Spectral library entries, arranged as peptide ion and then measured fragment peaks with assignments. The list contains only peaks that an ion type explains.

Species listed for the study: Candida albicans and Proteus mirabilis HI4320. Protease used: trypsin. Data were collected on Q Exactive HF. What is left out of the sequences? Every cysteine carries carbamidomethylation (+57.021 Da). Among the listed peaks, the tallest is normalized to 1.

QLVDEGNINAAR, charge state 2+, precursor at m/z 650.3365
158.092(0.13) = y1-NH3+
175.120(0.65) = y1+
214.155(1.00) = a2+
215.103(0.21) = internal VD
224.140(0.49) = b2-H2O+
242.150(0.43) = b2+
245.075(0.11) = internal DE
323.210(0.10) = b3-H2O+
324.193(0.14) = b3-NH3+
341.218(0.14) = b3+
431.236(0.28) = y4+
438.236(0.16) = b4-H2O+
544.318(0.22) = y5+
658.366(0.14) = y6+
715.387(0.83) = y7+
827.399(0.12) = y8-NH3+
844.428(0.59) = y8+
959.455(0.95) = y9+
1058.528(0.59) = y10+
Confidence: confident, 99%

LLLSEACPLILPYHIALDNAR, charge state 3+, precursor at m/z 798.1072
133.043(0.14) = immonium C(cam)
175.119(0.10) = y1+
183.149(0.29) = internal PL-CO
199.180(1.00) = a2+
201.123(0.10) = internal LS
211.144(0.55) = internal PL
217.081(0.20) = internal SE
227.175(0.69) = b2+
232.074(0.12) = internal AC
288.118(0.20) = internal SEA
312.155(0.14) = internal LSE-H2O
324.228(0.45) = internal PLI
330.165(0.10) = internal LSE
360.198(0.35) = y3+
361.117(0.09) = internal EAC
371.174(0.29) = internal CPL
398.179(0.09) = internal PYH
401.203(0.09) = internal LSEA
437.312(0.10) = internal PLIL
442.210(0.10) = internal ACPL
484.259(0.12) = internal CPLI
588.306(0.08) = y5+
659.346(0.28) = y6+
772.433(0.19) = y7+
909.487(0.14) = y8+
1072.554(0.07) = y9+
1169.604(0.93) = y10+
1282.687(0.34) = y11+
1395.771(0.09) = y12+
1605.909(0.16) = y14+
Confidence: confident, 99%

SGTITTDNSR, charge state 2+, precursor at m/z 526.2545
141.066(0.05) = internal GT-H2O
145.060(0.08) = b2+
158.092(0.05) = y1-NH3+
159.076(0.04) = internal GT
175.119(0.16) = y1+
187.144(0.30) = internal TI-CO
197.128(0.10) = internal TI-H2O
202.082(0.05) = internal NS
215.140(0.07) = internal TI
218.114(0.05) = a3+
228.097(0.32) = b3-H2O+
229.104(0.04) = b3-H2O+ iso1
245.124(0.05) = y2-NH3+
246.108(0.31) = b3+
262.151(0.07) = y2+
359.166(0.07) = y3-NH3+
376.194(0.44) = y3+
491.222(0.13) = y4+
592.268(0.35) = y5+
675.306(0.06) = y6-H2O+
693.315(1.00) = y6+
806.402(0.20) = y7+
Confidence: confident, 99%

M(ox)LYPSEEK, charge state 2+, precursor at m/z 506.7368
129.102(1.00) = y1-H2O+
130.086(0.52) = y1-NH3+
136.076(0.84) = immonium Y
147.112(0.60) = y1+
197.128(0.26) = b2-CH4SO+
233.131(0.98) = a2+
258.144(0.26) = y2-H2O+
261.125(0.32) = b2+
276.155(0.20) = y2+
296.123(0.18) = internal PSE-H2O
314.136(0.21) = internal PSE
360.191(0.28) = b3-CH4SO+
387.186(0.17) = y3-H2O+
443.176(0.20) = internal PSEE
492.230(0.22) = y4+
589.282(0.73) = y5+
752.343(0.21) = y6+
Confidence: confident, 99%

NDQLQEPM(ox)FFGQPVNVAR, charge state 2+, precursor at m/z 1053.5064
120.081(0.07) = immonium F
175.119(0.26) = y1+
197.129(0.10) = internal PV
230.078(0.18) = b2+
242.150(0.13) = internal QL
244.093(0.11) = internal DQ
245.095(0.17) = internal PM(ox)
246.156(0.15) = y2+
258.108(0.13) = internal QE
340.124(0.13) = b3-H2O+
341.106(0.20) = b3-NH3+
345.225(0.07) = y3+
353.182(0.08) = internal LQE-H2O
357.178(0.07) = internal DQL
358.136(1.00) = b3+
371.195(0.08) = internal LQE
392.164(0.07) = internal PM(ox)F
459.268(0.14) = y4+
471.220(0.30) = b4+
655.389(0.67) = y6+
840.470(0.33) = y8+
1314.697(0.86) = y12-CH4SO+
1571.804(0.08) = y14-CH4SO+
1572.797(0.10) = y14-CH4SO+ iso1
Confidence: confident, 99%